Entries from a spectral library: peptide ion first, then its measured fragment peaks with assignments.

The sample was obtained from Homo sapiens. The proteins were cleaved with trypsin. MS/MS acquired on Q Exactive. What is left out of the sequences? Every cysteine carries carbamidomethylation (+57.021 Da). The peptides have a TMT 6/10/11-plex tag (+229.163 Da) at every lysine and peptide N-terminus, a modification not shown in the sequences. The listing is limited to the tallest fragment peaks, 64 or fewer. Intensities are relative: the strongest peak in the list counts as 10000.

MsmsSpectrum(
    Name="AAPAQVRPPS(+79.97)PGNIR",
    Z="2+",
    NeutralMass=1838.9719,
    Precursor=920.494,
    mz=[110.071, 112.087, 115.086, 136.075, 138.055, 158.135, 168.065, 169.096, 175.119, 175.156, 176.159, 188.159, 230.170, 230.182, 248.180, 269.124, 273.212, 300.221, 301.207, 344.249, 354.213, 372.243, 376.276, 382.209, 473.329, 487.270, 512.305, 540.335, 556.320, 608.313, 640.397, 668.393, 736.909, 767.458, 784.492, 789.436, 801.436, 819.450, 837.458, 841.493, 850.490, 862.988, 871.502, 878.536, 880.508, 881.539, 906.536, 923.560, 933.522, 1020.611, 1057.588, 1186.692, 1211.482, 1214.654, 1310.714, 1328.743, 1353.736, 1399.780, 1539.903, 1542.853, 1567.853, 1583.860, 1585.872, 1602.921],
    relInt=[1096, 449, 683, 576, 1453, 522, 564, 484, 1891, 439, 1189, 2011, 10000, 494, 3270, 1184, 3462, 420, 5442, 2083, 454, 5022, 1312, 427, 981, 452, 680, 953, 4891, 550, 505, 1768, 649, 635, 433, 939, 480, 1319, 1060, 557, 1951, 2292, 4779, 677, 2138, 504, 1429, 1104, 525, 619, 447, 2004, 453, 422, 518, 1668, 1460, 886, 456, 684, 543, 492, 600, 706],
    ion=["", "immonium R-NH3", "", "", "", "", "", "int(AP)", "y1", "", "", "", "tag ion", "", "", "int(PGN)", "a1", "", "b1", "a2", "", "b2", "", "int(PGNI)", "", "", "", "b4", "y5", "", "a5", "b5", "", "b6", "", "", "", "y8-H3PO4", "", "", "", "", "precursor-H3PO4²⁺", "", "", "", "b7-NH3", "b7", "", "b8", "", "b10-H3PO4", "", "", "", "", "", "", "", "", "", "", "", ""]
)
Confidence: secure, 99%

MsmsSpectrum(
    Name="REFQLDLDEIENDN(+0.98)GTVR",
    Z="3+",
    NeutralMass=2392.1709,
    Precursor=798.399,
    mz=[116.070, 120.080, 136.075, 158.092, 159.091, 169.096, 173.128, 175.118, 177.043, 198.075, 201.123, 210.024, 215.138, 217.081, 229.117, 230.113, 230.169, 244.161, 245.076, 257.160, 262.132, 288.202, 289.130, 290.127, 328.113, 338.206, 359.211, 376.275, 381.725, 395.723, 429.175, 432.255, 447.186, 473.327, 473.358, 489.359, 498.287, 506.168, 509.778, 529.273, 529.317, 536.307, 546.381, 547.282, 566.320, 570.335, 586.412, 587.842, 623.834, 635.393, 645.352, 662.311, 688.354, 716.427, 745.416, 772.398, 773.413, 776.353, 790.440, 875.532, 905.394, 1018.549, 1246.660, 1637.950],
    relInt=[1433, 3748, 2037, 1672, 709, 981, 860, 5532, 1093, 877, 832, 840, 1493, 778, 956, 2125, 5981, 868, 1311, 888, 1649, 881, 1221, 2529, 718, 1243, 1164, 5879, 1296, 958, 1274, 10000, 857, 8662, 905, 704, 1674, 729, 6533, 1290, 1643, 817, 1096, 3567, 801, 855, 1726, 900, 5459, 942, 813, 1060, 1127, 781, 793, 715, 1945, 1221, 1541, 706, 1774, 2079, 1434, 771],
    ion=["", "immonium F", "", "y1-NH3", "", "", "int(TV-CO)", "y1", "", "", "int(TV)", "", "", "int(DE-CO)", "int(LD)", "", "tag ion", "", "int(DE)", "y2-NH3", "", "", "", "", "", "", "", "", "", "b4²⁺", "", "y4", "", "", "", "", "b2-NH3", "", "b6²⁺", "y5-H2O", "", "", "", "y5", "b7²⁺", "", "", "", "b8²⁺", "", "b3-NH3", "y6", "b9²⁺", "", "", "", "b4-NH3", "y7", "b4", "", "y8", "b6", "b8", ""]
)
Confidence: secure, 99%